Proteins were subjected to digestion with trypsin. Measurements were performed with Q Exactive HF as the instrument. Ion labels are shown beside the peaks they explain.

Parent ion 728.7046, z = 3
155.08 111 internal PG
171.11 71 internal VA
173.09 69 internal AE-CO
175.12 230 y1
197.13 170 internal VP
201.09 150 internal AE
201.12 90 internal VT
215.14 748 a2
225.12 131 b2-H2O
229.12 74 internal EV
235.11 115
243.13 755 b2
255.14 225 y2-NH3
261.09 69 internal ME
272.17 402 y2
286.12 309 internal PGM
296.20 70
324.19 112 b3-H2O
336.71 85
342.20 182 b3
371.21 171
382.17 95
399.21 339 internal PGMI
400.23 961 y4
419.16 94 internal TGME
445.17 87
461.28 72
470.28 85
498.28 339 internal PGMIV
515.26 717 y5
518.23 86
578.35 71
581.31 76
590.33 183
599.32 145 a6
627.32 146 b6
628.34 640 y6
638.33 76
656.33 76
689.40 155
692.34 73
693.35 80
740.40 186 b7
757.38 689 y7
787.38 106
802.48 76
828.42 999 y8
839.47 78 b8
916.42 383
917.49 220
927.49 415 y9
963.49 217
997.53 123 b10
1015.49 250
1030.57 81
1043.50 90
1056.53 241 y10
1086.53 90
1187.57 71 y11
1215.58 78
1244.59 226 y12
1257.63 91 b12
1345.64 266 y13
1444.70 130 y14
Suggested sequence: EIVPGMIVTGMEVAEIDGAPR
Certainty: confident, 99%
Modifications: none; Chemical formula: C94H158N24O31S2; Monoisotopic mass: 2183.0966 Da; Intensity explained: 77%; Cleavages seen: 16 of 20; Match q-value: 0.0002; Order not fixed by the main ion series: E1-I2, P4-M6, G18-A19